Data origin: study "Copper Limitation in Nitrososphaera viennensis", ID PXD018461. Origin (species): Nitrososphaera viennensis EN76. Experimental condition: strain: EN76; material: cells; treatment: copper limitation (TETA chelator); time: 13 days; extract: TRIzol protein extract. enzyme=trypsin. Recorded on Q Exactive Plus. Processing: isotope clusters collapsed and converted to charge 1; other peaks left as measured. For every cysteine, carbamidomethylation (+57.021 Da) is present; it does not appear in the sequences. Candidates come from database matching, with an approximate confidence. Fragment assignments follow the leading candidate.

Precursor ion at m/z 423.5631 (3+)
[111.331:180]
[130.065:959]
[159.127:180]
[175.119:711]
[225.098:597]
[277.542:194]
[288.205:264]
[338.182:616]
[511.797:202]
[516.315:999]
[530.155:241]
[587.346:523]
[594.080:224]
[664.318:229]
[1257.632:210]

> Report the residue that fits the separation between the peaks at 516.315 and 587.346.
Here the gap is 71.031, a match for alanine (A) with its residue mass of 71.037.

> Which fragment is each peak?
175.119  y1 +R
288.205  y2 +L
516.315  y4 +DI
587.346  y5 +A
225.098  b2 +SH
338.182  b3 +L
664.318  b6-H2O

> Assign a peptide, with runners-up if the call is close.
SHLWSAADILR, 0.99